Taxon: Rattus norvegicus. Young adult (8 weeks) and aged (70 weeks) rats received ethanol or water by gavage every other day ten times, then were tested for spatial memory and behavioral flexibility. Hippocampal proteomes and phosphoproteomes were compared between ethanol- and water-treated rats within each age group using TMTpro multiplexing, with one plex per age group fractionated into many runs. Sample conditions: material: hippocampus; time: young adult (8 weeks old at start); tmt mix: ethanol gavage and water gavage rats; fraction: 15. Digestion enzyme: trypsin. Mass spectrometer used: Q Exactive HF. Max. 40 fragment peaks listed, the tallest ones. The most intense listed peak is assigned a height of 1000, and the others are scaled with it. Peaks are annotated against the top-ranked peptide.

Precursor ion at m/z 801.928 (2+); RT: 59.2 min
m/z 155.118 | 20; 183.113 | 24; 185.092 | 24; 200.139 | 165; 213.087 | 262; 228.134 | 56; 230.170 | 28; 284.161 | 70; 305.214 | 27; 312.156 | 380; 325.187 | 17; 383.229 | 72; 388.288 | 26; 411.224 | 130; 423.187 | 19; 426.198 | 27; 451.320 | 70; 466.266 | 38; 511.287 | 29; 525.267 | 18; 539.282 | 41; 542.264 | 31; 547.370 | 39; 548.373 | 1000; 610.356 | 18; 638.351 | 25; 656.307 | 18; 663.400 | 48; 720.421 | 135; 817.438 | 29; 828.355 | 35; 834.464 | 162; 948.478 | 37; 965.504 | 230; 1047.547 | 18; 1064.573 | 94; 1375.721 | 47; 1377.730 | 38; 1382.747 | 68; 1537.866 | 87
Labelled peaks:
| m/z | ion |
|---|---|
| 451.320 | y1 |
| 548.373 | y2 |
| 663.400 | y3 |
| 720.421 | y4 |
| 834.464 | y5 |
| 965.504 | y6 |
| 1064.573 | y7 |
| 1375.721 | y10 |
| 228.134 | b2 |
| 325.187 | b3 |
| 539.282 | b5 |
| 638.351 | b6 |
| 817.438 | y5-NH3 |
| 948.478 | y6-NH3 |
| 1047.547 | y7-NH3 |
| 423.187 | b4-NH3 |
| 200.139 | a2 |
| 511.287 | a5 |
| 610.356 | a6 |
| 185.092 | int. PD-CO |
| 213.087 | int. PD |
| 312.156 | int. PDV |
| 411.224 | int. PDVV |
| 542.264 | int. PDVVM |
| 656.307 | int. PDVVMN |
| 305.214 | cleaved tag |
Interpretation: NLPDVVMNGDPK[TMTpro]
Match confidence: confident
Chemical formula: C63[13C]7H116N16[15N]2O22S
Calculated monoisotopic mass: 1601.8408 Da
Explained intensity: 84%
Backbone bonds with an ion: 9 of 11
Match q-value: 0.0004
Organism: Rattus norvegicus
Residues the ladder does not order: N1-L2, D4-V5